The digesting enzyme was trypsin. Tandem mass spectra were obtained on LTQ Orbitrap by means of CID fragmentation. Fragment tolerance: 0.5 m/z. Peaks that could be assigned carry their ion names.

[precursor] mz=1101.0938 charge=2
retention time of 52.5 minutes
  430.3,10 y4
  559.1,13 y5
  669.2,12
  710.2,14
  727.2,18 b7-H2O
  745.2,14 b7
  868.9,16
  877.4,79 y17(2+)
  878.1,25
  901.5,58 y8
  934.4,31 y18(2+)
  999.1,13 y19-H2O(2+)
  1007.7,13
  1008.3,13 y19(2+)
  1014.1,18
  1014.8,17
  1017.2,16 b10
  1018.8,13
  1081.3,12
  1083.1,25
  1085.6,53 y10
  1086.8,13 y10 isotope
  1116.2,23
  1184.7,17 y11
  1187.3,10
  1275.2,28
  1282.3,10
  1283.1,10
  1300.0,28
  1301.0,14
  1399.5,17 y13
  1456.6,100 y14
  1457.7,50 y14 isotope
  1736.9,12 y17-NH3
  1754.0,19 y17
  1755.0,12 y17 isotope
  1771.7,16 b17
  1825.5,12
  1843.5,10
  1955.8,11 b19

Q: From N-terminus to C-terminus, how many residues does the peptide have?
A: Residue count: 21.

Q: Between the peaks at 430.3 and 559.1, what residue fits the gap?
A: The match is glutamate (E): gap 128.8, residue mass 129.0.

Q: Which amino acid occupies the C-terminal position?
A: Arginine [R].

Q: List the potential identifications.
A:
* SVFNPSIGSQVAINDIEALAR [secure]

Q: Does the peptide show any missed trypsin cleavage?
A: No, none.

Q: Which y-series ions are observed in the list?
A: y4, y5, y8, y10, y11, y13, y14, y17, y18 and y19.